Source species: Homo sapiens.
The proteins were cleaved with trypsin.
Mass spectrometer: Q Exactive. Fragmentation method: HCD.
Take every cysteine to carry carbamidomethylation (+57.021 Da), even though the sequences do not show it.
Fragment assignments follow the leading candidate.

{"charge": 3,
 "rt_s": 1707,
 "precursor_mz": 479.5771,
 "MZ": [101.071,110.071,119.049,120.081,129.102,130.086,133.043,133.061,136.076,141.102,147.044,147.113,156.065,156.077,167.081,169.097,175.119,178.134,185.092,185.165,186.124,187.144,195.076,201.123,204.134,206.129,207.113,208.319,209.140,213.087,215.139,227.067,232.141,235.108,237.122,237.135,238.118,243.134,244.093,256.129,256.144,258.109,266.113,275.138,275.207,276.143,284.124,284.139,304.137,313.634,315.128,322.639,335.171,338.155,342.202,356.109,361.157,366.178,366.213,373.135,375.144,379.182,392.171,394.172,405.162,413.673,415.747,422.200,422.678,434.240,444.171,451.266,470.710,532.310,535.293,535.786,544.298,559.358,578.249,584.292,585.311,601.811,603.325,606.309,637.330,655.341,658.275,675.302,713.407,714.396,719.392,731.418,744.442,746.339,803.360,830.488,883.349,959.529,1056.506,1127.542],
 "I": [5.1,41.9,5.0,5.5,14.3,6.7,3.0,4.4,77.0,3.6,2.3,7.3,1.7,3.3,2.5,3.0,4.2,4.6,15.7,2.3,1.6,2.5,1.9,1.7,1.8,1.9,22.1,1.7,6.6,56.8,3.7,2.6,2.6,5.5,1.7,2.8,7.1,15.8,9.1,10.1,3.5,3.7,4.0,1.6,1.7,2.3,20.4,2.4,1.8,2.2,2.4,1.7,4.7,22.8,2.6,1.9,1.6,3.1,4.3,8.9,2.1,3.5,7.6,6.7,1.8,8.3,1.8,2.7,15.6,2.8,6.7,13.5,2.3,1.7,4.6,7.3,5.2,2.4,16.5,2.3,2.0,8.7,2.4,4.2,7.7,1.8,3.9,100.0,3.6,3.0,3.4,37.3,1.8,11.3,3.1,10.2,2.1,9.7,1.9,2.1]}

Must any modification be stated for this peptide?
No, none to report.

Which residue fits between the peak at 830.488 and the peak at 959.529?
The spacing comes out at 129.041. That corresponds to glutamate (E), residue mass 129.043.

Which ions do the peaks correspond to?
{"147.113": "y1", "731.418": "y6", "366.213": "y6++", "830.488": "y7", "415.747": "y7++", "959.529": "y8", "544.298": "y9++", "601.811": "y10++", "637.330": "y11++", "235.108": "b2", "803.360": "b7", "129.102": "y1-H2O", "130.086": "y1-NH3", "713.407": "y6-H2O", "714.396": "y6-NH3", "535.293": "y9-H2O++", "535.786": "y9-NH3++", "207.113": "a2", "315.128": "int ADQ", "373.135": "int DQE", "444.171": "int ADQE", "585.311": "int PRSPF", "101.071": "imm Q", "120.081": "imm F", "136.076": "imm Y"}

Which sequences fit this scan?
YADQEVPRSPFK
Conf.: high